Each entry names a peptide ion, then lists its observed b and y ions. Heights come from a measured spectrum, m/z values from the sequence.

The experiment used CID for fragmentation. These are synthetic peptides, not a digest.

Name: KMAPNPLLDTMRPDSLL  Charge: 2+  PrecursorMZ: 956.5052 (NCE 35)
331.180,7 b3
332.218,2 y3
428.233,2 b4
433.252,1 b8++
447.245,1 y4
524.261,2 y9++
541.289,1 b10++
542.276,9 b5
544.298,14 y5
637.345,1 y11++
639.328,2 b6
684.860,6 b12++
685.871,10 y12++
700.399,10 y6
733.386,3 b13++
742.893,4 y13++
752.412,10 b7
790.900,100 b14++
791.419,100 y14++
826.937,32 y15++
831.439,8 y7
834.416,12 b15++
865.496,15 b8
890.958,53 b16++
892.458,22 y16++
932.487,64 y8
980.523,42 b9
1047.514,33 y9
1081.571,3 b10
1160.598,23 y10
1212.612,5 b11
1273.682,4 y11
1368.713,12 b12
1370.735,49 y12
1465.765,1 b13
1484.778,5 y13
1581.830,43 y14
1652.868,9 y15
1783.908,4 y16

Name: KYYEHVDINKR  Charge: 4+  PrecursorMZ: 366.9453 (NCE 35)
139.757,1 y3+++
152.111,1 y2++
175.119,7 y1
177.452,1 y4+++
209.132,3 y3++
215.794,1 y5+++
228.118,1 b3++
241.115,1 b5+++
248.817,1 y6+++
265.674,73 y4++
274.138,1 b6+++
292.166,1 b2
294.503,11 y7+++
303.214,11 y2
312.480,1 b7+++
323.188,7 y5++
337.517,1 y8+++
350.175,1 b8+++
361.169,5 b5++
372.722,13 y6++
388.189,1 b9+++
391.872,15 y9+++
410.703,1 b6++
417.257,11 y3
441.251,16 y7++
446.226,100 y10+++
455.229,2 b3
468.217,32 b7++
505.773,13 y8++
524.759,3 b8++
530.341,3 y4
581.780,1 b9++
584.271,1 b4
587.304,14 y9++
645.368,3 y5
721.330,1 b5
744.436,1 y6
820.399,1 b6
881.495,1 y7

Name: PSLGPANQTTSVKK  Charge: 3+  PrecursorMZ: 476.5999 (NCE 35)
138.108,1 y2++
147.113,3 y1
185.092,13 b2
187.642,1 y3++
231.158,1 y4++
275.208,3 y2
281.682,3 y5++
298.176,4 b3
332.205,3 y6++
355.198,14 b4
374.276,4 y3
396.235,3 y7++
452.250,3 b5
453.256,17 y8++
461.308,9 y4
488.775,1 y9++
523.287,14 b6
537.301,19 y10++
562.356,27 y5
565.812,41 y11++
622.354,60 y12++
637.330,7 b7
663.404,28 y6
665.870,100 y13++
765.389,4 b8
791.462,5 y7
866.437,1 b9
905.505,2 y8
967.484,1 b10
976.542,1 y9
1054.516,1 b11
1073.595,1 y10
1130.616,1 y11
1153.585,2 b12

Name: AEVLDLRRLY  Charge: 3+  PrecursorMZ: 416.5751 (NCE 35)
182.081,1 y1
201.087,12 b2
226.137,1 y3++
295.165,1 y2
300.155,3 b3
304.187,1 y4++
360.729,47 y5++
399.229,1 b7++
451.266,1 y3
474.785,10 y7++
524.319,100 y8++
528.266,8 b5
533.822,1 b9++
588.840,4 y9++
607.367,1 y4
641.350,1 b6
720.452,1 y5
835.478,1 y6

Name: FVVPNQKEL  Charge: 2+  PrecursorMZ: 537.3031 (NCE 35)
247.144,47 b2
259.153,1 y4++
261.145,1 y2
316.174,1 y5++
346.213,31 b3
364.701,4 y6++
389.239,2 y3
407.235,1 b7++
414.235,21 y7++
443.265,1 b4
471.756,35 b8++
517.298,1 y4
557.308,1 b5
631.341,1 y5
685.367,2 b6
728.394,100 y6
813.462,4 b7
827.462,33 y7
926.531,1 y8
942.504,9 b8

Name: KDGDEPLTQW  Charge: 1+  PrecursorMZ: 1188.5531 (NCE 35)
333.156,1 y2
416.178,4 b4
434.203,4 y3
545.220,9 b5
547.287,1 y4
642.273,1 b6
644.340,60 y5
755.357,29 b7
773.383,14 y6
856.405,44 b8
888.410,1 y7
945.431,5 y8
984.463,100 b9
1060.458,6 y9

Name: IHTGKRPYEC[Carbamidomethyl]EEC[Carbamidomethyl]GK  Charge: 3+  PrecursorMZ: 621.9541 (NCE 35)
182.586,1 y3++
204.134,3 y2
205.113,1 b4++
251.150,98 b2
269.161,1 b5++
311.629,1 y5++
347.211,4 b6++
352.198,12 b3
364.165,19 y3
395.738,1 b7++
409.219,1 b4
456.165,1 y7++
477.269,1 b8++
493.208,11 y4
537.314,3 b5
537.697,3 y8++
541.791,3 b9++
586.223,33 y9++
621.806,1 b10++
622.250,1 y5
686.327,8 b11++
693.415,3 b6
728.321,10 y11++
750.849,9 b12++
756.832,100 y12++
782.281,10 y6
790.468,12 b7
830.864,8 b13++
859.375,14 b14++
911.323,2 y7
953.532,1 b8
1074.387,1 y8
1082.574,1 b9
1171.439,3 y9

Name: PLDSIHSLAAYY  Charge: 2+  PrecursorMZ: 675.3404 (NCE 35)
182.081,1 y1
211.144,2 b2
326.171,9 b3
332.177,1 b6++
345.145,46 y2
375.693,2 b7++
413.203,2 b4
416.182,4 y3
432.235,3 b8++
467.753,19 b9++
469.243,1 y8++
487.219,4 y4
503.272,54 b10++
526.287,5 b5
584.803,54 b11++
600.303,3 y5
663.346,10 b6
687.335,2 y6
750.378,3 b7
824.394,7 y7
863.462,16 b8
934.499,27 b9
937.478,1 y8
1005.536,100 b10
1024.510,2 y9
1139.537,8 y10
1168.600,16 b11
1252.621,1 y11

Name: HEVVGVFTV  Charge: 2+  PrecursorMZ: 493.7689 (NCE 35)
219.134,12 y2
233.126,1 b4++
267.109,1 b2
311.171,1 b6++
366.177,67 b3
366.202,67 y3
384.706,4 b7++
435.229,92 b8++
465.246,6 b4
465.271,6 y4
522.267,4 b5
522.292,4 y5
621.336,100 b6
621.361,100 y6
720.429,1 y7
768.404,25 b7
869.452,10 b8

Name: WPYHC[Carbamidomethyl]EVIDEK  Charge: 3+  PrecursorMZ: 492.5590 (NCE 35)
147.113,1 y1
252.637,3 y4++
276.155,56 y2
284.139,3 b2
302.171,1 y5++
391.182,8 y3
437.171,7 b6++
446.708,9 y7++
447.203,9 b3
486.705,42 b7++
504.266,26 y4
515.237,5 y8++
584.262,3 b4
596.769,9 y9++
600.761,100 b9++
603.335,7 y5
645.295,62 y10++
665.282,11 b10++
732.377,2 y6
744.292,1 b5
873.335,1 b6
892.408,2 y7
972.403,2 b7
1200.514,1 b9

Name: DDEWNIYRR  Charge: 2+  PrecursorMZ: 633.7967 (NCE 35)
231.061,1 b2
304.187,1 y4++
331.220,1 y2
360.104,2 b3
361.209,2 y5++
454.248,29 y6++
494.283,2 y3
518.770,100 y7++
546.183,1 b4
546.741,1 b8++
576.283,72 y8++
607.367,2 y4
660.226,2 b5
721.410,1 y5
773.310,1 b6
936.373,1 b7
1092.474,7 b8

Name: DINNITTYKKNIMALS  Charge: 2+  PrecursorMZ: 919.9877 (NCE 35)
290.171,1 y3
343.161,6 b3
421.212,4 y4
457.204,25 b4
534.296,1 y5
534.299,1 y9++
570.288,48 b5
596.322,3 b10++
635.347,3 y11++
648.339,3 y6
653.344,10 b11++
671.336,14 b6
709.886,8 b12++
748.911,8 y13++
772.384,7 b7
775.406,21 b13++
776.433,18 y7
805.932,17 y14++
810.924,24 b14++
862.474,38 y15++
867.466,100 b15++
904.528,14 y8
935.447,7 b8
1063.542,28 b9
1067.592,14 y9
1168.639,15 y10
1191.637,10 b10
1269.687,35 y11
1305.680,4 b11
1382.771,3 y12
1418.764,13 b12
1496.814,1 y13
1549.804,3 b13
1610.857,1 y14
1620.841,1 b14

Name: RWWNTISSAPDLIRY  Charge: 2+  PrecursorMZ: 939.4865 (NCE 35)
338.182,2 y2
343.188,1 b2
424.237,2 y7++
451.266,2 y3
467.753,1 y8++
472.741,1 b7++
511.269,1 y9++
516.257,1 b8++
529.267,4 b3
564.350,79 y4
600.301,1 b10++
618.335,1 y11++
643.310,4 b4
675.357,1 y12++
679.377,3 y5
714.357,2 b12++
744.358,4 b5
768.396,3 y13++
776.430,13 y6
847.467,8 y7
848.950,45 b14++
861.436,2 y14++
934.499,1 y8
944.474,1 b7
1021.531,11 y9
1031.506,6 b8
1102.543,22 b9
1134.615,7 y10
1199.596,2 b10
1235.663,4 y11
1314.623,100 b11
1349.706,4 y12
1427.707,7 b12
1535.785,7 y13
1540.791,7 b13
1721.865,8 y14

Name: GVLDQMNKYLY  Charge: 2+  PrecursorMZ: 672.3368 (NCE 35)
270.181,1 b3
295.165,11 y2
385.208,1 b4
416.207,1 y6++
443.726,2 b8++
458.229,3 y3
480.236,1 y7++
513.267,1 b5
525.258,39 b9++
537.750,1 y8++
581.800,100 b10++
586.324,3 y4
594.292,4 y9++
643.826,1 y10++
644.307,4 b6
700.366,4 y5
758.350,1 b7
831.407,2 y6
886.445,11 b8
959.466,1 y7
1049.508,45 b9
1074.492,2 y8
1162.593,33 b10
1187.577,1 y9